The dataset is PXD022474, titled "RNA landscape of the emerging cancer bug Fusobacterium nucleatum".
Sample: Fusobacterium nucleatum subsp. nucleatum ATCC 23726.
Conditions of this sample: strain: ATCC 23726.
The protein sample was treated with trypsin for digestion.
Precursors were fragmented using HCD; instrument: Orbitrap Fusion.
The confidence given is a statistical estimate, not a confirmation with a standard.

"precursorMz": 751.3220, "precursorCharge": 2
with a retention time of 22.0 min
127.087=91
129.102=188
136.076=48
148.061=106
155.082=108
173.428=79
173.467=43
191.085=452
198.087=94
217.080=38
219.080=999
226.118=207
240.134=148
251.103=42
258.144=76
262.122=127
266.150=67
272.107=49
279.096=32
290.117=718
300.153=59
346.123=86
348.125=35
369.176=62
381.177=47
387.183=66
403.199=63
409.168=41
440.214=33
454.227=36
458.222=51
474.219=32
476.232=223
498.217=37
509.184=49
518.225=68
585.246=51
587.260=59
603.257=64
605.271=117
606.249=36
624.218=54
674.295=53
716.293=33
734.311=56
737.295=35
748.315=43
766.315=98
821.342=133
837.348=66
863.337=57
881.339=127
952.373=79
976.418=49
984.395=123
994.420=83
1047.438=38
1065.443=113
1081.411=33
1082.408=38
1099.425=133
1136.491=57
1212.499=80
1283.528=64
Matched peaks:
  219.080 b2
  290.117 b3
  191.085 a2
  476.232 y4
  226.118 b3-CH4SO
  240.134 int EK-H2O
  821.342 y7
  1099.425 y9
  262.122 a3
  984.395 y8
  605.271 y5
  155.082 b2-CH4SO
  148.061 y1
  346.123 int SEE
  1212.499 y10
  258.144 int EK
  518.225 b5
  387.183 int EEK
  1283.528 b11
  403.199 b4
  369.176 int EEK-H2O
  300.153 int ALD
  587.260 y5-H2O
  1136.491 b10-H2O
  734.311 y6
  458.222 y4-H2O
  272.107 b3-H2O
  509.184 int YSEE
  136.076 Y immonium
  251.103 int YS
  217.080 int SE
  1082.408 y9-NH3
  454.227 b5-CH4SO
  716.293 y6-H2O
  1081.411 y9-H2O
  474.219 int SEEK
  279.096 int DY
Top candidate: M[Oxidation]AALDYSEEKEAE
Estimated confidence: secure
Also possible: none close
Elemental formula: C62H96N14O27S | Theoretical neutral mass: 1500.6290 Da | Mass error: +0.3 ppm | Matched intensity: 73% | Source protein: Pyruvate synthase (nifJ, D5RD18) | Organism: Fusobacterium nucleatum | Residues the ladder does not order: M1-A2, K10-E11